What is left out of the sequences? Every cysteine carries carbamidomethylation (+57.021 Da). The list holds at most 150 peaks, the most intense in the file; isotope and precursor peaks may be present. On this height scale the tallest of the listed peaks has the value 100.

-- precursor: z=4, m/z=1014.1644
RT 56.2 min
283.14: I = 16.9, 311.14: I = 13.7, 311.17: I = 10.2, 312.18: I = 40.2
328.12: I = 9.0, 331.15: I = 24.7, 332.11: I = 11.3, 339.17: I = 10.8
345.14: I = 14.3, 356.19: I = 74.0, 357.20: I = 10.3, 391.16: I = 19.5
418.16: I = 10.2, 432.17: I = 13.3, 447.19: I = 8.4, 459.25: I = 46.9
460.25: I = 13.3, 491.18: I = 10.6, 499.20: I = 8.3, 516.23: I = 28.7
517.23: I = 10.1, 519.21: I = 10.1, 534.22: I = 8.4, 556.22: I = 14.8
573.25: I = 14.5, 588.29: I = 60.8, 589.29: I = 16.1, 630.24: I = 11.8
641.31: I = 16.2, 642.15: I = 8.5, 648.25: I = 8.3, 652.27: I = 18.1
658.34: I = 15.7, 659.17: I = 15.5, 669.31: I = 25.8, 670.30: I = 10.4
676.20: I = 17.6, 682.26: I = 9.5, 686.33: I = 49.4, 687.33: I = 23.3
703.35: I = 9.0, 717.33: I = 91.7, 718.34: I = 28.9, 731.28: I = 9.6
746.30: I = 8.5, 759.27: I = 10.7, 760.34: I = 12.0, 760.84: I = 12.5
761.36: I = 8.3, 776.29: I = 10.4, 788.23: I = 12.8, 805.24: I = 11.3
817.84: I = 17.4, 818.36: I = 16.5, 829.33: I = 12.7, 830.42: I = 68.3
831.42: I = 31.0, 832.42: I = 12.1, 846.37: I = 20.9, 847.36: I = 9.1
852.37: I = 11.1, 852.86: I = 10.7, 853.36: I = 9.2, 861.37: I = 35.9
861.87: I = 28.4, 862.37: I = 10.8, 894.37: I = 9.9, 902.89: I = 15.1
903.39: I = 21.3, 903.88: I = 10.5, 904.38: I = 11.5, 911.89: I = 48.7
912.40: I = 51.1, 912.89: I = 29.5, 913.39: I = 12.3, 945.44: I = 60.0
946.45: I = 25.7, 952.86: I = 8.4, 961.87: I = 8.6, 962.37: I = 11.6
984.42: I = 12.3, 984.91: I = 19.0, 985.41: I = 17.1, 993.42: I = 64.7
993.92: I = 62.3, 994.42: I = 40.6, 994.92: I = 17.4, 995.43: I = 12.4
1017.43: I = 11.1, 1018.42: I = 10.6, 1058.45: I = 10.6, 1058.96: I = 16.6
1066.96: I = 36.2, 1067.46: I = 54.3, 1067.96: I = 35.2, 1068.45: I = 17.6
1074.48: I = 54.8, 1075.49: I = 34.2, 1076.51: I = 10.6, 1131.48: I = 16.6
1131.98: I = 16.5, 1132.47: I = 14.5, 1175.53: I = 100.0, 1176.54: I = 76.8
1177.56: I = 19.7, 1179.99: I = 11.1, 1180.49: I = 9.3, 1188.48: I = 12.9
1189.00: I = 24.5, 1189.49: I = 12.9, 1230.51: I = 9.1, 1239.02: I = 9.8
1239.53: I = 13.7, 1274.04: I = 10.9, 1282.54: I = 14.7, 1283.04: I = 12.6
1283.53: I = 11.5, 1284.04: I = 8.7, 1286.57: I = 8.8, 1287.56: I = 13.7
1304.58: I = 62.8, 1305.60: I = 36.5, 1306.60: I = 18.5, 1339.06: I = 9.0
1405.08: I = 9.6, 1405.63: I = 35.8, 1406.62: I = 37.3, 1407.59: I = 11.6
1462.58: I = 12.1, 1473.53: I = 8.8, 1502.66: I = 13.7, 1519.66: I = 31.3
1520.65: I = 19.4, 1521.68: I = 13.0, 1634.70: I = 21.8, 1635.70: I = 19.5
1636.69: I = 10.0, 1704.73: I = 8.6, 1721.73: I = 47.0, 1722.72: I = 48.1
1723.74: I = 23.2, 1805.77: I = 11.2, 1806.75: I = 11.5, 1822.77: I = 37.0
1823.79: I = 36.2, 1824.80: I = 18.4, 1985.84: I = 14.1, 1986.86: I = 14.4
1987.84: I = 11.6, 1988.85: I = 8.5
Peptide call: NQLCGLCGNNDDESTNEFYTSDNTETEDIEEFHR
Estimated confidence: 99%
Modified residues: only the fixed ones; Theoretical neutral mass: 4052.6185 Da; Mass error: +2.5 ppm; Matched intensity: 79%; Backbone bonds with an ion: 26 of 33
Peak assignments: int(FY-CO) = 283.14, int(FY) = 311.14, y2 = 312.18, int(LCG) = 331.15, int(CGN) = 332.11, b3-NH3 = 339.17, int(TNE) = 345.14, b3 = 356.19, b3 M+1 = 357.20, int(NEF) = 391.16, int(TSDN) = 418.16, int(ESTN) = 432.17, y3 = 459.25, y3 M+1 = 460.25, int(CGLC) = 491.18, b4-NH3 = 499.20, b4 = 516.23, b4 M+1 = 517.23, b5-NH3 = 556.22, b5 = 573.25, y4 = 588.29, y4 M+1 = 589.29, a6 = 658.34, b6-NH3 = 669.31, b6-NH3 M+1 = 670.30, b6 = 686.33, b6 M+1 = 687.33, y5 = 717.33, y5 M+1 = 718.34, y12++ = 760.34, y12++ M+1 = 760.84, y13++ = 817.84, b7-NH3 = 829.33, y6 = 830.42, y6 M+1 = 831.42, y6 M+2 = 832.42, b7 = 846.37, b7 M+1 = 847.36, y14-H2O++ = 852.37, y14-H2O++ M+1 = 852.86, y14-H2O++ M+2 = 853.36, y14++ = 861.37, y14++ M+1 = 861.87, y14++ M+2 = 862.37, y15-H2O++ = 902.89, b8 = 903.39, y15++ = 911.89, y15++ M+1 = 912.40, y15++ M+2 = 912.89, y15++ M+3 = 913.39, y7 = 945.44, y7 M+1 = 946.45, y16-H2O++ = 984.42, y16-NH3++ = 984.91, y16-NH3++ M+1 = 985.41, y16++ = 993.42, y16++ M+1 = 993.92, y16++ M+2 = 994.42, y16++ M+3 = 994.92, b9 = 1017.43, y17-NH3++ = 1058.45, y17-NH3++ M+1 = 1058.96, y17++ = 1066.96, y17++ M+1 = 1067.46, y17++ M+2 = 1067.96, y8 = 1074.48, y8 M+1 = 1075.49, b10 = 1131.48, y9 = 1175.53, y9 M+1 = 1176.54, y19-NH3++ = 1179.99, y19-NH3++ M+1 = 1180.49, y20-NH3++ = 1230.51, y20++ = 1239.02, y20++ M+1 = 1239.53, y21++ = 1282.54, y21++ M+1 = 1283.04, y21++ M+2 = 1283.53, y21++ M+3 = 1284.04, y10-H2O = 1286.57, y10-NH3 = 1287.56, y10 = 1304.58, y11 = 1405.63, y11 M+1 = 1406.62, b13-NH3 = 1473.53, y12-NH3 = 1502.66, y12 = 1519.66, y12 M+1 = 1520.65, y13 = 1634.70, y13 M+1 = 1635.70, y14 = 1721.73, y14 M+1 = 1722.72, y14 M+2 = 1723.74, y15-NH3 = 1805.77, y15 = 1822.77, y16 = 1985.84, y16 M+1 = 1986.86

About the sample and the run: Proteolysis was carried out with trypsin. Fragmentation type: HCD.